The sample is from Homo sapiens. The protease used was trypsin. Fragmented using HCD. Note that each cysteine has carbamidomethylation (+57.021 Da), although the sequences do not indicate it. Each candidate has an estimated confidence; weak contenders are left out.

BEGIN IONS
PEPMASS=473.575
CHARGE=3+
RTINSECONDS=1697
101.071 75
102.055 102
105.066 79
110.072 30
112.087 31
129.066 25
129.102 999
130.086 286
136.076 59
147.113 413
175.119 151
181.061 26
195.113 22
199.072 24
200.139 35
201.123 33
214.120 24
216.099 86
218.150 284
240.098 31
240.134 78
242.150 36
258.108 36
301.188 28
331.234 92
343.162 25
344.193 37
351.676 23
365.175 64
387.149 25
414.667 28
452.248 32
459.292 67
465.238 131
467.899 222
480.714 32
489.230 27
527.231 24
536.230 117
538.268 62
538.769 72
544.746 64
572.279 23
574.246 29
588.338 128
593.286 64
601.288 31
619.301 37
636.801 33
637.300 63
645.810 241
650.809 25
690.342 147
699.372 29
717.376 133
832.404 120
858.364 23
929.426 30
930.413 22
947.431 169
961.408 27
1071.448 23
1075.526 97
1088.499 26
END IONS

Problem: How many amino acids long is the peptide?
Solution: It has 12 residues.

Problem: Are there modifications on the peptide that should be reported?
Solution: No, none to report.

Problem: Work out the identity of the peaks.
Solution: 147.113: y1; 218.150: y2; 331.234: y3; 459.292: y4; 588.338: y5; 717.376: y6; 832.404: y7; 947.431: y8; 1075.526: y9; 538.268: y9++; 645.810: y11++; 344.193: b3; 351.676: b6++; 480.714: b8++; 544.746: b9++; 601.288: b10++; 636.801: b11++; 129.102: y1-H2O; 130.086: y1-NH3; 200.139: y2-H2O; 201.123: y2-NH3; 699.372: y6-H2O; 929.426: y8-H2O; 930.413: y8-NH3; 593.286: y10-H2O++; 637.300: y11-NH3++; 343.162: b6-NH3++; 1071.448: b9-NH3; 536.230: b9-NH3++; 467.899: parent-NH3+++; 216.099: int(SQ); 240.098: int(EQ-H2O); 242.150: int(QI); 258.108: int(EQ); 387.149: int(EEQ); 101.071: Q immonium; 102.055: E immonium; 538.769: y9++ 13C

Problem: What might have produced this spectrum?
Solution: KSQKDDEEQIAK - 0.99

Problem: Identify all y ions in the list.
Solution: y1, y2, y3, y4, y5, y6, y7, y8, y9 and y11.

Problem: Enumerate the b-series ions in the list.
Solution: b3, b6, b8, b9, b10 and b11.

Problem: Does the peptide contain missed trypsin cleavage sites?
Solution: 2 (after K1 and K4).